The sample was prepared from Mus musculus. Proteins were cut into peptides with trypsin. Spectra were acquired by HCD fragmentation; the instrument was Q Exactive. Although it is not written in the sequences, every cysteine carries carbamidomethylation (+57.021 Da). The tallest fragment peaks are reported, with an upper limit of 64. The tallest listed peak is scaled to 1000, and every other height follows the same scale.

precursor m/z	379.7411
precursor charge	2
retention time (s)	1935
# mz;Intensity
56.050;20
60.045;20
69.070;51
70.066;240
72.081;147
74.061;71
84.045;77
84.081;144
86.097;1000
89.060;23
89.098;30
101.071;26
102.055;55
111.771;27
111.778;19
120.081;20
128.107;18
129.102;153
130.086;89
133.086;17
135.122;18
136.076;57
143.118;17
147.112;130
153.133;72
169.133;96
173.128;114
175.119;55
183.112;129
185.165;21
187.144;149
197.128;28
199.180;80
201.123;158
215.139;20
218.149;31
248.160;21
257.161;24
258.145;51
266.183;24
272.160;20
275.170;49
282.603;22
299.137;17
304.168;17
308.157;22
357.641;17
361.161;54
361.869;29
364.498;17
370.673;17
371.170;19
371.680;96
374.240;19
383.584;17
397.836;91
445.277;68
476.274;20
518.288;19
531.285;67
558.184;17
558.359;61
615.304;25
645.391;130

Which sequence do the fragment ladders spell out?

Precursor neutral mass is 757.468 Da (m/z 379.7411, charge state 2+).

y series, read from the C-terminus, beginning at water plus a proton (19.018):
y1 147.112: +128.094 = K
y2 275.170: +128.058 = Q
y3 374.240: +99.070 = V
y4 445.277: +71.037 = A
y5 558.359: +113.082 = L/I
y6 645.391: +87.032 = S
What remains between the final y ion and the whole peptide (MH+)? 113.08 = L/I

The matched sequence, ISLAVQK, has a theoretical mass of 757.470 Da. The mass differences alone cannot distinguish L from I.

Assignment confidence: 0.99
Annotation: y1 = 147.112, y2 = 275.170, y3 = 374.240, y4 = 445.277, y5 = 558.359, y6 = 645.391, b2 = 201.123, y1-H2O = 129.102, y1-NH3 = 130.086, y2-H2O = 257.161, y2-NH3 = 258.145, b2-H2O = 183.112, a2 = 173.128, SLA internal = 272.160, imm S = 60.045, imm V = 72.081, imm Q-NH3 = 84.045, imm K-NH3 = 84.081, imm L/I = 86.097, imm Q = 101.071